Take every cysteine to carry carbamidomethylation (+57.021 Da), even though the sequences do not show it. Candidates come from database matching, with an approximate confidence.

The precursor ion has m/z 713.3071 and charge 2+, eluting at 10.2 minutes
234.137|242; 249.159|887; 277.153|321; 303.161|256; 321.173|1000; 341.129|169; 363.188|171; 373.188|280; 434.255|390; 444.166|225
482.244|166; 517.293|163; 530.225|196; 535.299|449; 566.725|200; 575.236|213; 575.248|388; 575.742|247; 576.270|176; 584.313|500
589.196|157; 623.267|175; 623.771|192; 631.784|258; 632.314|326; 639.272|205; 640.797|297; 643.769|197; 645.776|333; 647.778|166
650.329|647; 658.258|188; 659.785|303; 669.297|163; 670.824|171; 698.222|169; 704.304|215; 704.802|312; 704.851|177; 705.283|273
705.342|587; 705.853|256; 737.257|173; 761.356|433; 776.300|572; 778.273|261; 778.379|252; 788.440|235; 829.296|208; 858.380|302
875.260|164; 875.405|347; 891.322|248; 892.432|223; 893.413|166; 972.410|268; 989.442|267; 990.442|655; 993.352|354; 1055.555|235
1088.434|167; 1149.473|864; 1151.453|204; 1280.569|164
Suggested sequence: YICD(-18.01)NQDTISSK
Match probability: 90%
Could also be: none close
Modifications: dehydration on D4
Monoisotopic mass: 1424.6242 Da
Precursor mass error: -17.2 ppm
Neutral mass: 1424.600 Da
Order taken from the database: S10-K12
Peak assignments:
y3 +SSK	321.17
y4 +I	434.26
y5 +T	535.30
y6 +D	650.33
y7 +Q	778.38
y8 +N	892.43
y9 +D(-18.01)	989.44
y10 +C	1149.47
y10^2	575.25
y11^2 +I	631.78
b2 +YI	277.15
b6	776.30
b7 +D	891.32
y3-H2O	303.16
y5-H2O	517.29
y6-H2O	632.31
y7-NH3	761.36
y8-NH3	875.41
y9-NH3	972.41
y10-NH3^2	566.73
y11-NH3^2	623.27
b9-NH3	1088.43
a2	249.16
precursor-H2O^2	704.30
precursor-NH3^2	704.80
y11-NH3^2 13C	623.77

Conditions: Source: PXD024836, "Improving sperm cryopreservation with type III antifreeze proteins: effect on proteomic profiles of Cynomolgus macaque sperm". Proteolytic enzyme: trypsin. Instrument: timsTOF Pro.